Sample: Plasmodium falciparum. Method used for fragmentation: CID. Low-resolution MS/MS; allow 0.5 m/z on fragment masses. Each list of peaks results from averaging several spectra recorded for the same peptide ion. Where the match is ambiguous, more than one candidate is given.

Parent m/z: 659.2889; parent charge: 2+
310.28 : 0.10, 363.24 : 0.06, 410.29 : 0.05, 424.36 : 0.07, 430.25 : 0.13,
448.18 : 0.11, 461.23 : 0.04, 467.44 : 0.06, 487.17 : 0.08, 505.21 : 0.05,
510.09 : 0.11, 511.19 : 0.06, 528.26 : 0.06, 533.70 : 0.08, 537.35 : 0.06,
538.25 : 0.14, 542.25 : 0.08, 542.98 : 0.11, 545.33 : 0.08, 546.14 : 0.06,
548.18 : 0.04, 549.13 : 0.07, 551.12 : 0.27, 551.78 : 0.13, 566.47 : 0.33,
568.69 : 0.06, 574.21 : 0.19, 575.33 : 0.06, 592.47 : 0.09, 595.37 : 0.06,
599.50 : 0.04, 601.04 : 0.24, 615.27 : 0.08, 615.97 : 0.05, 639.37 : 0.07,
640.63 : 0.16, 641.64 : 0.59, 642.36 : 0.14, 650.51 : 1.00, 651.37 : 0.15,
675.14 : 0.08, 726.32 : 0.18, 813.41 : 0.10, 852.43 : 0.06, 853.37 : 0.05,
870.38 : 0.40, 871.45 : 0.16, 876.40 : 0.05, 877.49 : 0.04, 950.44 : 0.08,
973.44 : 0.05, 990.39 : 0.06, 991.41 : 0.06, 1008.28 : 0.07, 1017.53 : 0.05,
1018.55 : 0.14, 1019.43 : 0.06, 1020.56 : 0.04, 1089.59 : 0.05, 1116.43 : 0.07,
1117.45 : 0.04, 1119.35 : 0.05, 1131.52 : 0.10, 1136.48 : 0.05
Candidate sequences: {"GEGGFGSTSNNKY": "99%"}
Formula: C55H80N16O22; Matched intensity: 48%; Stretches of unproven order: G1-E2, T8-S9
Ion assignments:
- prec-H2O++, 650.51
- y8, 870.38
- y11++, 566.47
- b7-H2O, 574.21
- y6, 726.32
- y8 13C, 871.45
- y4, 538.25
- b5-H2O, 430.25
- b5, 448.18
- y2, 310.28
- y11, 1131.52
- y7, 813.41
- b6-H2O, 487.17
- b11, 1008.28
- y3, 424.36
- b7-H2O 13C, 575.33
- b11-NH3, 991.41
- y8-H2O, 852.43
- b11-H2O, 990.39
- y9, 1017.53
- b10-H2O, 876.40
- b12, 1136.48
- b6, 505.21